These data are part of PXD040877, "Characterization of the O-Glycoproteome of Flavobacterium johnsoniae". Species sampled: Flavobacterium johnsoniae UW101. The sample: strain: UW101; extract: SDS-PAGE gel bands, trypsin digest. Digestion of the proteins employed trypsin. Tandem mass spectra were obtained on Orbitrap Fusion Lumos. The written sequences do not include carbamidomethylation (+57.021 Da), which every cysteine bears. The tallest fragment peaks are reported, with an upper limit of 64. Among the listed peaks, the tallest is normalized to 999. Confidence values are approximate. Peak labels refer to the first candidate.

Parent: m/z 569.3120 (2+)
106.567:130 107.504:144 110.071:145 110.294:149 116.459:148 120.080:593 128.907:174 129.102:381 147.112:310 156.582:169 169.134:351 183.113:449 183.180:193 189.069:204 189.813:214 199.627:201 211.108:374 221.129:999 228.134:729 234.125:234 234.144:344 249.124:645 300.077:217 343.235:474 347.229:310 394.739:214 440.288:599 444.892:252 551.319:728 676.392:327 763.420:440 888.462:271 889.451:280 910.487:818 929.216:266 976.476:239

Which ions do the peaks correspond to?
{"147.11": "y1", "234.14": "y2", "347.23": "y3", "676.39": "y6", "763.42": "y7", "910.49": "y8", "228.13": "b2", "129.10": "y1-H2O", "211.11": "b2-NH3", "120.08": "imm F"}

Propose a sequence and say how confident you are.
LNFSSELLSK, very high